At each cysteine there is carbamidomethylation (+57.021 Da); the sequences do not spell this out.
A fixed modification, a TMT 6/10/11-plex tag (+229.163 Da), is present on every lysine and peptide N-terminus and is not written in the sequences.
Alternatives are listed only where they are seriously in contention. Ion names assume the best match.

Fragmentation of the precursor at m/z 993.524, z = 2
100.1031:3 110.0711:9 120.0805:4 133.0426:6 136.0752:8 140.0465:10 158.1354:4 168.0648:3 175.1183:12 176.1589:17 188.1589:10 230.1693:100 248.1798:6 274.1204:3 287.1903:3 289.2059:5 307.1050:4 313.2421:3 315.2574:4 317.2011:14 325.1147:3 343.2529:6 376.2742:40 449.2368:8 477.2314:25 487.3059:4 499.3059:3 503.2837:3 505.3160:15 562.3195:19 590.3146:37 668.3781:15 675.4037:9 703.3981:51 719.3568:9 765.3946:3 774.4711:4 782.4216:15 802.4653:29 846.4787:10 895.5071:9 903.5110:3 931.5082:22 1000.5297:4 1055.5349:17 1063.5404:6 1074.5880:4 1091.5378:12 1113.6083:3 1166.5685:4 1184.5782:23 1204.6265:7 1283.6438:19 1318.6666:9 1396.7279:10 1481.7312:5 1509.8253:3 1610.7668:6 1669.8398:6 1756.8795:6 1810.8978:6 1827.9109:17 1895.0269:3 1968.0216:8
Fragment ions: [(376.2742, "y_1 +K"), (505.3160, "y_2 +E"), (668.3781, "y_3 +Y"), (782.4216, "y_4 +N"), (895.5071, "y_5 +L"), (1055.5349, "y_6 +C"), (1184.5782, "y_7 +E"), (1283.6438, "y_8 +V"), (1396.7279, "y_9 +L"), (1509.8253, "y_10 +L"), (1669.8398, "y_11 +C"), (317.2011, "b_1 +S"), (477.2314, "b_2 +C"), (590.3146, "b_3 +L"), (703.3981, "b_4 +L"), (802.4653, "b_5 +V"), (931.5082, "b_6 +E"), (1091.5378, "b_7 +C"), (1204.6265, "b_8 +L"), (1318.6666, "b_9 +N"), (1481.7312, "b_10 +Y"), (1610.7668, "b_11 +E"), (487.3059, "y_2-H2O"), (765.3946, "y_4-NH3"), (1166.5685, "y_7-H2O"), (289.2059, "a_1"), (449.2368, "a_2"), (562.3195, "a_3"), (675.4037, "a_4"), (774.4711, "a_5"), (903.5110, "a_6"), (1063.5404, "a_7"), (274.1204, "CL internal"), (133.0426, "imm. C(cam)"), (136.0752, "imm. Y"), (230.1693, "tag ion")]
Suggested sequence: SCLLVECLNYEK (very strong, 99%)
PTMs: only the fixed ones | Elemental formula: C81[13C]8H146N18[15N]2O26S2 | Matched intensity: 77% | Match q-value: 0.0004 | Protein match: Uncharacterized protein (NEMVEDRAFT_v1g238021, A7RG62) | Observed mass: 1985.033 Da | Residues whose order the peaks leave open: none

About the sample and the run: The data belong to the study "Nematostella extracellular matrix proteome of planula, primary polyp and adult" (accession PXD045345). In terms of species, the sample is from Nematostella vectensis. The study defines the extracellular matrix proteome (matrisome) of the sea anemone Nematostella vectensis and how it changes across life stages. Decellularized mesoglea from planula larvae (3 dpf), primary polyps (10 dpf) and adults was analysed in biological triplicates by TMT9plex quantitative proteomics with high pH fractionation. Protease: trypsin. Measurements were performed with Q Exactive as the instrument.